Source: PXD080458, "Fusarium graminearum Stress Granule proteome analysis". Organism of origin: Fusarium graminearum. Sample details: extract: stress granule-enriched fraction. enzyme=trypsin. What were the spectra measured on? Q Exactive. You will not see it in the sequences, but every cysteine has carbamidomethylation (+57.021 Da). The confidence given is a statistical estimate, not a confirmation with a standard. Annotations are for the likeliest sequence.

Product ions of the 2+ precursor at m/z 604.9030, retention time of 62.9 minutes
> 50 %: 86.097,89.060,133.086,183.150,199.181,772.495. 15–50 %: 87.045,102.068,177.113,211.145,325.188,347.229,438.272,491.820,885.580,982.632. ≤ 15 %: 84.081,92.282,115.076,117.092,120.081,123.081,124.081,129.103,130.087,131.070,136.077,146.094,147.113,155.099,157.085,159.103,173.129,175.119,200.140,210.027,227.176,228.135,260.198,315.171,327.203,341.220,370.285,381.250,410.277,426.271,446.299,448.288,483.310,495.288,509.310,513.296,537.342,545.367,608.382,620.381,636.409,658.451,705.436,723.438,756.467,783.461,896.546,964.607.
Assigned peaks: y1 +K at 147.113, y2 +L at 260.198, y3 +S at 347.229, y4 +V at 446.299, y5 +V at 545.367, y6 +L at 658.451, y7 +N at 772.495, y8 +I at 885.580, y9 +P at 982.632, y9^2+ at 491.820, b2 +LI at 227.176, y1-H2O at 129.103, y1-NH3 at 130.087, y9-NH3^2+ at 483.310, a2 at 199.181, IP-CO internal at 183.150, IN-CO internal at 200.140, IP internal at 211.145, IN internal at 228.135, PIN internal at 325.188, NLV internal at 327.203, INL internal at 341.220, NLVV internal at 426.271, IPIN internal at 438.272, PINLV internal at 537.342, PINLVV internal at 636.409, immonium K-NH3 at 84.081, immonium L/I at 86.097
Likeliest peptide: LIPINLVVSLK
How sure: almost certain, 99%
Formula: C58H105N13O14; Cleavages seen: 9 of 10; Residues the ladder does not order: none